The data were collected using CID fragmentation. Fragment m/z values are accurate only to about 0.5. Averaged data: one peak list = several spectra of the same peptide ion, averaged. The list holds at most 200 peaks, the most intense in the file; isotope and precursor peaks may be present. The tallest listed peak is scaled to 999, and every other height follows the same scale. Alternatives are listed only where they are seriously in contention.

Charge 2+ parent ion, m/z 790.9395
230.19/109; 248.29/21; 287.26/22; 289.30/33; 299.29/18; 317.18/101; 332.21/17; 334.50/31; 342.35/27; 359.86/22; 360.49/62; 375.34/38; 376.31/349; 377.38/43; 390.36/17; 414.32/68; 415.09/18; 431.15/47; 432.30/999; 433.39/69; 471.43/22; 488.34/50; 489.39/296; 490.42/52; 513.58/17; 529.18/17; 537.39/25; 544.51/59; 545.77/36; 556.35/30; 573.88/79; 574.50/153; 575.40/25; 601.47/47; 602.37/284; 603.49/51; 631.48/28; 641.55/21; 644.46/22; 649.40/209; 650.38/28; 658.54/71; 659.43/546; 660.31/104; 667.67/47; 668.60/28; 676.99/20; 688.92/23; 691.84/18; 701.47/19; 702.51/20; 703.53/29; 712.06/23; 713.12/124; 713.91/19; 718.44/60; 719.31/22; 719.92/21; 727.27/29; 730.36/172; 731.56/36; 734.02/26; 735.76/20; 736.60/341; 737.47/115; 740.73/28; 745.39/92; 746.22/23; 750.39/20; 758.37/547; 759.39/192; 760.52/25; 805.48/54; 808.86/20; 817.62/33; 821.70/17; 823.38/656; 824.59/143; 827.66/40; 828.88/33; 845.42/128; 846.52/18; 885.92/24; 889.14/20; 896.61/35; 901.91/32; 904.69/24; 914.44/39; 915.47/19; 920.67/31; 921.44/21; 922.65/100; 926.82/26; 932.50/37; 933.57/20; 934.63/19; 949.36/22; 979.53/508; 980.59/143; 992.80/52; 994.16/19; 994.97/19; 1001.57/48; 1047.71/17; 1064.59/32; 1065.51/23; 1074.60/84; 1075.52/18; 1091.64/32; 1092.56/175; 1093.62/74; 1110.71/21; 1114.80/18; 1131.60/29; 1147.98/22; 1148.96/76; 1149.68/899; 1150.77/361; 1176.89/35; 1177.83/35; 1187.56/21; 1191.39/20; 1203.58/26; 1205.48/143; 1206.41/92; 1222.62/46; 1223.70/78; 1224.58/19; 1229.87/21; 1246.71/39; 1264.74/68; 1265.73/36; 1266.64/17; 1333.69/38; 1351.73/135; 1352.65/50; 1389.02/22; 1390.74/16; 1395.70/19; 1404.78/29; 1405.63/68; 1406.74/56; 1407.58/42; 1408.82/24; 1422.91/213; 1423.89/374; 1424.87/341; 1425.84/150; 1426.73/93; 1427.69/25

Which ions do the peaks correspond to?
mz,ion
376.31,y1
489.39,y2
649.40,y3
736.60,y4
823.38,y5
922.65,y6
979.53,y7
1149.68,y9
1264.74,y10
317.18,b1
432.30,b2
602.37,b4
659.43,b5
758.37,b6
845.42,b7
932.50,b8
718.44,y4-H2O
805.48,y5-H2O
1246.71,y10-H2O
414.32,b2-H2O
914.44,b8-H2O
1187.56,b10-H2O
289.30,a1
574.50,a4
1064.59,a9
1074.60,y8-H2O or b9-H2O
1092.56,b9 or y8
377.38,y1 isotope
433.39,b2 isotope
603.49,b4 isotope
650.38,y3 isotope
660.31,b5 isotope
719.31,y4-H2O isotope
737.47,y4 isotope
759.39,b6 isotope
846.52,b7 isotope
915.47,b8-H2O isotope
933.57,b8 isotope
980.59,y7 isotope
1150.77,y9 isotope
1265.73,y10 isotope

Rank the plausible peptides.
#1 (tmt)-SDGLGVSSC(cam)IK(tmt) (secure, 99%)

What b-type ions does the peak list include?
b1, b2, b4, b5, b6, b7 and b8.

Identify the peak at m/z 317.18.
The ion b1 gives the peak at m/z 317.18; it corresponds to the first residue (S), charge 1+.